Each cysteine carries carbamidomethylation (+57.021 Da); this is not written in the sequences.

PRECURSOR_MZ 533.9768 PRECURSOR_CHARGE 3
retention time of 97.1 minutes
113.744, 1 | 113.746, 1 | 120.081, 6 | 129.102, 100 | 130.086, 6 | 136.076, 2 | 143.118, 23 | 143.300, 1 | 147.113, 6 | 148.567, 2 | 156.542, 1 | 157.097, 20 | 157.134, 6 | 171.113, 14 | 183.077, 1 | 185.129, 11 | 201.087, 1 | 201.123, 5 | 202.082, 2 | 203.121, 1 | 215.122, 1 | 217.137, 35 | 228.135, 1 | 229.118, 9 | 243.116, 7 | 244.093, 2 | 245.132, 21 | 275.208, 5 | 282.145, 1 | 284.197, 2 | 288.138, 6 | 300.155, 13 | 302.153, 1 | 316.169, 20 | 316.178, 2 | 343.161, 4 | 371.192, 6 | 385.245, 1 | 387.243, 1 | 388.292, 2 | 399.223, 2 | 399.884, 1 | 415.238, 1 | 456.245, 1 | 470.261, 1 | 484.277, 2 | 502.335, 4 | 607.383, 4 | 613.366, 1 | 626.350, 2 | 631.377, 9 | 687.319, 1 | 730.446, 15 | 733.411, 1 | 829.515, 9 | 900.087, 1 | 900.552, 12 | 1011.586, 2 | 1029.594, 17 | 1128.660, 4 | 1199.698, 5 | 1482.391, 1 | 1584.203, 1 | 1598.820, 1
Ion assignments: y1 = 147.113, y2 = 275.208, y3 = 388.292, y4 = 502.335, y5 = 631.377, y6 = 730.446, y7 = 829.515, y8 = 900.552, y9 = 1029.594, y10 = 1128.660, y11 = 1199.698, b2 = 157.097, b3 = 288.138, y1-17 = 130.086, y5-18 = 613.366, y9-18 = 1011.586, a2 = 129.102, internal AV-28 = 143.118, internal LA-28 = 157.134, internal AV = 171.113, internal EA-18 = 183.077, internal LA = 185.129, internal EA = 201.087, internal VE-28 = 201.123, internal ML-28 = 217.137, internal NL = 228.135, internal VE = 229.118, internal EN = 244.093, internal ML = 245.132, internal AVE-18 = 282.145, internal LAV = 284.197, internal AVE = 300.155, internal MLA = 316.169, internal VEN = 343.161, internal AVEA = 371.192, internal VEAV = 399.223, internal VMLA = 415.238, internal VENL = 456.245
First choice: GVMLAVEAVVENLKK 0.99
PTMs: none
Molecular formula: C71H126N18O21S
Matched intensity: 89%
Bonds covered: 13 of 14
Residues whose order the peaks leave open: G1-V2

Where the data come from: The proteins had been digested by trypsin. Which instrument? Q Exactive.